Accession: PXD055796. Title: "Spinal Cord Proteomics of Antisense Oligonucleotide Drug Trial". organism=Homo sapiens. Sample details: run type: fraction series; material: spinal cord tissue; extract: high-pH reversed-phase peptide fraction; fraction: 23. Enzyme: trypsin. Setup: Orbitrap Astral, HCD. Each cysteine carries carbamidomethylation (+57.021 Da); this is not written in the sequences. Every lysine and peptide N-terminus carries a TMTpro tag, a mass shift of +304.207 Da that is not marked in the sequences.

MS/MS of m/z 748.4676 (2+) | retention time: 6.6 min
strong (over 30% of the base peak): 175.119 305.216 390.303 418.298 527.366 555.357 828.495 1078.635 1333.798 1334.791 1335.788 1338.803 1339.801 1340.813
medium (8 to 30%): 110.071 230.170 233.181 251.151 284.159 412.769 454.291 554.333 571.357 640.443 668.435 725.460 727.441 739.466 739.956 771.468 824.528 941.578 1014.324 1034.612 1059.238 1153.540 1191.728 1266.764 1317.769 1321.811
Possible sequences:
- LHLGVTPSVIR (prob. 0.99)
Modifications: only the fixed ones
Precursor error: -0.0 ppm
Share of listed intensity explained: 60%
Cleavages seen: 7 of 10
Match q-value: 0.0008
Precursor neutral mass: 1494.921 Da
Termini: one end was not made by the enzyme
Order taken from the database: P7-I10
Fragment assignments:
175.12: y1
571.36: y5
771.47: y7
828.50: y8
941.58: y9
1078.64: y10
418.30: b1
555.36: b2
668.44: b3
725.46: b4
824.53: b5
412.77: b5(2+)
1321.81: b10
554.33: y5-NH3
454.29: b6-H2O(2+)
390.30: a1
527.37: a2
640.44: a3
739.47: p-H2O(2+)
739.96: p-NH3(2+)
251.15: int HL
284.16: int PSV
110.07: imm H
305.22: intact tag